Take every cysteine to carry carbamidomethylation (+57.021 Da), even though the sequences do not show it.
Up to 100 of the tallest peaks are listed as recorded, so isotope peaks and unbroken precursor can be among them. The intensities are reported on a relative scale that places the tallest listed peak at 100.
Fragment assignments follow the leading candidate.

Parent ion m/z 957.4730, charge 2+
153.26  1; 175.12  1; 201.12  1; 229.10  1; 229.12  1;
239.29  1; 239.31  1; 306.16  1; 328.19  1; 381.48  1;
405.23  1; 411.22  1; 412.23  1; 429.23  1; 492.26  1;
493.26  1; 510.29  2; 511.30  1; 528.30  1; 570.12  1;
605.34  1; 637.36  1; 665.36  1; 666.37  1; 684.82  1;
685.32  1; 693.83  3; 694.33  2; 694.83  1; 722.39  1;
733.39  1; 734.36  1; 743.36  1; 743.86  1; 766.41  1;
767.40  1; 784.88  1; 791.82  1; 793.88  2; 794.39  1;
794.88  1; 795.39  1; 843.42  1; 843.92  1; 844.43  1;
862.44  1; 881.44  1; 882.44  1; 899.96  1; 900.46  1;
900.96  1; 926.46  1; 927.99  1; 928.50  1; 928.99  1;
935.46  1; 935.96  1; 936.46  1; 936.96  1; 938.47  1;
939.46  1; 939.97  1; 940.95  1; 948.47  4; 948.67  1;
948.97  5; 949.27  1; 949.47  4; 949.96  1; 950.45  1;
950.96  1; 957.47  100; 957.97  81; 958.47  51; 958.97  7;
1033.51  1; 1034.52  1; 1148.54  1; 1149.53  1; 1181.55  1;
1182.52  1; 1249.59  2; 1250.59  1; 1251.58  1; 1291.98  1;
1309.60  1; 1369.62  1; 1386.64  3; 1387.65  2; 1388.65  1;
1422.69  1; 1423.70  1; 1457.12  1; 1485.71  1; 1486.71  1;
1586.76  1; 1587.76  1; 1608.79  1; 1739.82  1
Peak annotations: 175.12: y1 | 306.16: y2 | 405.23: y3 | 492.26: y4 | 605.34: y5 | 733.39: y6 | 862.44: y7 | 1033.51: y9 | 1148.54: y10 | 1249.59: y11 | 1386.64: y12 | 693.83: y12^2 | 1485.71: y13 | 743.36: y13^2 | 1586.76: y14 | 793.88: y14^2 | 843.42: y15^2 | 899.96: y16^2 | 229.12: b2 | 328.19: b3 | 429.23: b4 | 528.30: b5 | 665.36: b6 | 766.41: b7 | 881.44: b8 | 938.47: b9 | 1181.55: b11 | 1309.60: b12 | 1422.69: b13 | 1608.79: b15 | 1739.82: b16 | 1369.62: y12-NH3 | 684.82: y12-H2O^2 | 685.32: y12-NH3^2 | 734.36: y13-H2O^2 | 784.88: y14-H2O^2 | 411.22: b4-H2O | 510.29: b5-H2O | 201.12: a2 | 637.36: a6 | 948.47: precursor-H2O^2 | 957.47: precursor^2 | 412.23: b4-H2O isotope | 493.26: y4 isotope | 511.30: b5-H2O isotope | 666.37: b6 isotope | 694.33: y12^2 isotope | 694.83: y12^2 2nd isotope | 743.86: y13^2 isotope | 794.39: y14^2 isotope | 794.88: y14^2 2nd isotope | 795.39: y14^2 3rd isotope | 843.92: y15^2 isotope | 844.43: y15^2 2nd isotope | 882.44: b8 isotope | 900.46: y16^2 isotope | 900.96: y16^2 2nd isotope | 948.97: precursor-H2O^2 isotope | 949.47: precursor-H2O^2 2nd isotope | 949.96: precursor-H2O^2 3rd isotope | 957.97: precursor^2 isotope | 958.47: precursor^2 2nd isotope | 958.97: precursor^2 3rd isotope | 1034.52: y9 isotope | 1149.53: y10 isotope | 1250.59: y11 isotope | 1251.58: y11 2nd isotope | 1387.65: y12 isotope | 1388.65: y12 2nd isotope | 1423.70: b13 isotope | 1486.71: y13 isotope | 1587.76: y14 isotope
Assignment: DLVTVHTDGNEQLSVMR (prob. 99%)
Formula: C79H132N24O29S
Calculated monoisotopic mass: 1912.9313 Da
Explained intensity: 98%
Protein match: Echinoderm microtubule-associated protein-like 1 (EML1, O00423)
Residues: 617-633
Protein's organism: Homo sapiens
Neutral mass: 1912.931 Da
Order not fixed by the main ion series: none

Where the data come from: Taxonomy: Homo sapiens. Enzyme: trypsin. Fragmentation by HCD.